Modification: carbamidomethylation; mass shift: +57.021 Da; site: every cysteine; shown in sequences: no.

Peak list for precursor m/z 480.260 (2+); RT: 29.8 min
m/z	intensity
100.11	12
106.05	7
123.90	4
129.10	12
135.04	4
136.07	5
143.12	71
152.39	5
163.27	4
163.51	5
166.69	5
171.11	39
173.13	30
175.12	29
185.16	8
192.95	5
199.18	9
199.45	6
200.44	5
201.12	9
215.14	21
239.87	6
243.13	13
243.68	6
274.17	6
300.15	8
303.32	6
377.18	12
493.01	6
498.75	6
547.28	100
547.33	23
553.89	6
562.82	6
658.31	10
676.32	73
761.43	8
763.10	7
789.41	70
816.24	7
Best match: LGELLSGDR (confidence 0.75) or GIEVDVTAR (confidence 0.05)
Neutral mass: 958.505 Da
Annotation (best match): 175.12 (y1), 547.28 (y5), 789.41 (y7), 171.11 (b2), 300.15 (b3), 143.12 (a2), 173.13 (LS-CO internal), 201.12 (LS internal), 215.14 (EL-CO internal), 243.13 (EL internal)

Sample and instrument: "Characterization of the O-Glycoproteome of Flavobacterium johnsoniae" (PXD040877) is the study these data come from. The sample analysed here came from Flavobacterium johnsoniae UW101. Sample conditions: strain: UW101; extract: SDS-PAGE gel bands, trypsin digest. Proteolysis was carried out with trypsin. Instrument = Orbitrap Fusion Lumos.